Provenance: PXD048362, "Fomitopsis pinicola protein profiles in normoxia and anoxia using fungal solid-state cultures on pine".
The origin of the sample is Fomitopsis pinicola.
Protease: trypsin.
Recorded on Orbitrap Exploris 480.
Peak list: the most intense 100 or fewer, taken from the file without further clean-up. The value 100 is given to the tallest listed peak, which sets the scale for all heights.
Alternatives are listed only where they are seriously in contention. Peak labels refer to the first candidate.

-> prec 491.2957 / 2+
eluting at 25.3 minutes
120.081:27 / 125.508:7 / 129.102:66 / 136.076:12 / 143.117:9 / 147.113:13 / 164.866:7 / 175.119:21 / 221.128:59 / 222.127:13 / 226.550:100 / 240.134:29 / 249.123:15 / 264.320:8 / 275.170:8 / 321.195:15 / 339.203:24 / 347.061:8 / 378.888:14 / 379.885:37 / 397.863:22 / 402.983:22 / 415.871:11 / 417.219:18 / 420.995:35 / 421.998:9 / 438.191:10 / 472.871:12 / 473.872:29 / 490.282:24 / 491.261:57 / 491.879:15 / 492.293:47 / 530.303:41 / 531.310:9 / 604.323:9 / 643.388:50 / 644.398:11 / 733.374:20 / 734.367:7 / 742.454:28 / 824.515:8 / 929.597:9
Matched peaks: y1 175.119; y3 417.219; y4 530.303; y5 643.388; y6 742.454; b2 240.134; b3 339.203; b2-H2O 222.127; b3-H2O 321.195; y4 M+1 531.310
Candidates:
1) [Gln->pyro-Glu]-QKVILNQR	99%
Mods: cyclisation to pyroglutamate on the N-terminus; Elemental formula: C43H76N14O12; Error: +0.1 ppm; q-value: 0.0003; Neutral mass: 980.577 Da